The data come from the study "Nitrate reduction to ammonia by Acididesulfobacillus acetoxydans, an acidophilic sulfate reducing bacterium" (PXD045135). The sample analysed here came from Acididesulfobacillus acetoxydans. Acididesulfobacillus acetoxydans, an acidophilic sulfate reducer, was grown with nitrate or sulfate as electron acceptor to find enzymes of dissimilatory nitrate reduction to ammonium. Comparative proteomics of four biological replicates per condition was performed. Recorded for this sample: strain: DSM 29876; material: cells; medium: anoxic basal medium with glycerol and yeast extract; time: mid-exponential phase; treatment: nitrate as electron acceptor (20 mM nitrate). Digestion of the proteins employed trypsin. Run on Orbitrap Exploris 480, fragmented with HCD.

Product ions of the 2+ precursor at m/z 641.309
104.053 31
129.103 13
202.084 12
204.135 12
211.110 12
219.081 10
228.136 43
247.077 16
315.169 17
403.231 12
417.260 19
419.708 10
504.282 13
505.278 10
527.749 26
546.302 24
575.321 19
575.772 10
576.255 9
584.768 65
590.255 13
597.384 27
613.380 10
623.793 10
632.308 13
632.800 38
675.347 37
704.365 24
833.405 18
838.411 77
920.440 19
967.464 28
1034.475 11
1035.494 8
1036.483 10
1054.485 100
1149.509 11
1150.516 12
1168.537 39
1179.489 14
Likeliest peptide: INSEYEENRK, 99%
Molecular formula: C53H84N16O21 | Share of listed intensity explained: 68% | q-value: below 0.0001 | Source protein: histidine kinase (DEACI_2921, A0A8S0X687) | Taxon: Acididesulfobacillus acetoxydans | Neutral mass: 1280.603 Da | Stretches of unproven order: N8-K10
Ions assigned: 1054.485 y8, 838.411 y6, 584.768 y9++, 228.136 b2, 1168.537 y9, 632.800 p-NH3++, 675.347 y5, 967.464 y7, 527.749 y8++, 546.302 y4, 417.260 y3, 315.169 b3, 632.308 p-H2O++, 129.103 y1-H2O, 590.255 b5-NH3, 211.110 b2-NH3, 1150.516 y9-H2O, 202.084 int. NS, 419.708 y6++, 1036.483 y8-H2O, 576.255 y9-NH3++
Probable second peptide in the scan: MDNSEEATAQGK (2+), giving 204.135 y2, 247.077 b2, 403.231 y4, 504.282 y5, 575.321 y6, 704.365 y7, 833.405 y8, 920.440 y9, 1034.475 y10, 1149.509 y11